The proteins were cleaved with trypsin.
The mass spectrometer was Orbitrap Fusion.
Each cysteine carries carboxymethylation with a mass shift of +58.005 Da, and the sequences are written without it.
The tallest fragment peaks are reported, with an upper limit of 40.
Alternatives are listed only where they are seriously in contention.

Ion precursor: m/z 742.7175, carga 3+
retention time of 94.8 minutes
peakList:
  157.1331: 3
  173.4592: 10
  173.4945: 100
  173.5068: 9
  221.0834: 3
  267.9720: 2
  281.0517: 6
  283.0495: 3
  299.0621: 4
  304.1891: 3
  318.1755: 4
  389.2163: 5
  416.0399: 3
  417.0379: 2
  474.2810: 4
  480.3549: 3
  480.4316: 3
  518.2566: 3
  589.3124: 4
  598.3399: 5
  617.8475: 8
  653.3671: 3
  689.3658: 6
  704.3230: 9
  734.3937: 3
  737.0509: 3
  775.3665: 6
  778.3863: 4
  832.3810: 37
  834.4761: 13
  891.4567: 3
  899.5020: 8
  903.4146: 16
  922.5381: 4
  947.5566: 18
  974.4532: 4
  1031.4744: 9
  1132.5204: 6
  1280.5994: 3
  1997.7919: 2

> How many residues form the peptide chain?
Residues: 24.

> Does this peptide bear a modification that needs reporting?
Negative.

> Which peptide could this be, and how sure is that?
SSVKTLAFLFTGAAGADAEAGGGK (very strong, 99%)

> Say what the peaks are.
318.1755 y4; 389.2163 y5; 474.2810 b9 2+; 518.2566 y6; 598.3399 b11 2+; 617.8475 b12-H2O 2+; 653.3671 b13-H2O 2+; 689.3658 b14-NH3 2+; 704.3230 y8; 737.0509 parent-NH3 3+; 775.3665 y9; 832.3810 y10; 834.4761 b8; 903.4146 y11; 947.5566 b9; 974.4532 y12; 1031.4744 y13; 1132.5204 y14

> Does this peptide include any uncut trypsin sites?
The number of missed sites is 1: after K4.

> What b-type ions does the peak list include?
b8, b9 and b11.